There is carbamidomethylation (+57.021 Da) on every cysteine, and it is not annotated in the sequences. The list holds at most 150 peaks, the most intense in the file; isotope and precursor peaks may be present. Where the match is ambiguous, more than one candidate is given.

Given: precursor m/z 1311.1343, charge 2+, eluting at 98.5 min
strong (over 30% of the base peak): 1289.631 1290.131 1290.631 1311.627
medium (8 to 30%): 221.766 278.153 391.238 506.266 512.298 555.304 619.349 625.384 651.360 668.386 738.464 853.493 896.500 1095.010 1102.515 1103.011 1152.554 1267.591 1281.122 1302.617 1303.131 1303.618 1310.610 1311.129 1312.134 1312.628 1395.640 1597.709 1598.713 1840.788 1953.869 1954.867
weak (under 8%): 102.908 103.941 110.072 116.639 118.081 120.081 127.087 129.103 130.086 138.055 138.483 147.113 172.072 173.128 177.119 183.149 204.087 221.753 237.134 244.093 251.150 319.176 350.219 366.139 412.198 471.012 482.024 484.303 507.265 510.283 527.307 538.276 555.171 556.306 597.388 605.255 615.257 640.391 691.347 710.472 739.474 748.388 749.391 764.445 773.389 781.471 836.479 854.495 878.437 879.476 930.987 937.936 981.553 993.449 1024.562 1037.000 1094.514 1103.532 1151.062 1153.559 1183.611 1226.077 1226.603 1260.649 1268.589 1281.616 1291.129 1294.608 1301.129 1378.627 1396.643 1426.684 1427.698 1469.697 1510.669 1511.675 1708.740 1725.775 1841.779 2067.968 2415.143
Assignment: [+43.0058]-KFVHLLDQSDQDFQEELDLMK, probability 99%
Modifications: carbamylation on the N-terminus
Monoisotopic mass: 2620.2479 Da
From protein: Ras GTPase-activating-like protein IQGAP1 (IQGAP1, P46940)
Neutral mass: 2620.254 Da
Residues the ladder does not order: K1-F2, F13-E15
Interpreted peaks:
* 147.11 = y1+
* 278.15 = y2+
* 391.24 = y3+
* 506.27 = y4+
* 619.35 = y5+
* 748.39 = y6+
* 1152.55 = y9+
* 1267.59 = y10+
* 1395.64 = y11+
* 1510.67 = y12+
* 1597.71 = y13+
* 1725.78 = y14+
* 1840.79 = y15+
* 1953.87 = y16+
* 1102.52 = y18++
* 319.18 = b2+
* 555.30 = b4+
* 668.39 = b5+
* 781.47 = b6+
* 896.50 = b7+
* 1024.56 = b8+
* 1226.60 = b10+
* 1469.70 = b12+
* 129.10 = y1-H2O+
* 130.09 = y1-NH3+
* 1378.63 = y11-NH3+
* 1708.74 = y14-NH3+
* 538.28 = b4-NH3+
* 651.36 = b5-NH3+
* 764.45 = b6-NH3+
* 879.48 = b7-NH3+
* 993.45 = b16-NH3++
* 527.31 = a4+
* 640.39 = a5+
* 1302.62 = prec-NH3++
* 1311.13 = prec++
* 237.13 = VH internal
* 244.09 = DQ internal
* 251.15 = HL internal
* 350.22 = VHL internal
* 110.07 = immonium H
* 120.08 = immonium F
* 507.27 = y4+ 13C
* 556.31 = b4+ 13C
* 749.39 = y6+ 13C
* 1103.01 = y18++ 13C
* 1153.56 = y9+ 13C
* 1268.59 = y10+ 13C
* 1311.63 = prec++ 13C
* 1312.13 = prec++ 13C2
* 1312.63 = prec++ 13C3
* 1396.64 = y11+ 13C
* 1511.68 = y12+ 13C
* 1598.71 = y13+ 13C
* 1841.78 = y15+ 13C
* 1954.87 = y16+ 13C

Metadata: Organism(s): Homo sapiens. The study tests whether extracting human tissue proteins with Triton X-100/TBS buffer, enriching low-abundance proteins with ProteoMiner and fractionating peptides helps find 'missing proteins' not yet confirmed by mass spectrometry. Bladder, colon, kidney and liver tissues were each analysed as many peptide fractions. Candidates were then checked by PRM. Experimental condition: material: bladder tissue; method: LC-MS/MS, Q Exactive HF. The digestion used trypsin. Fragmented by HCD.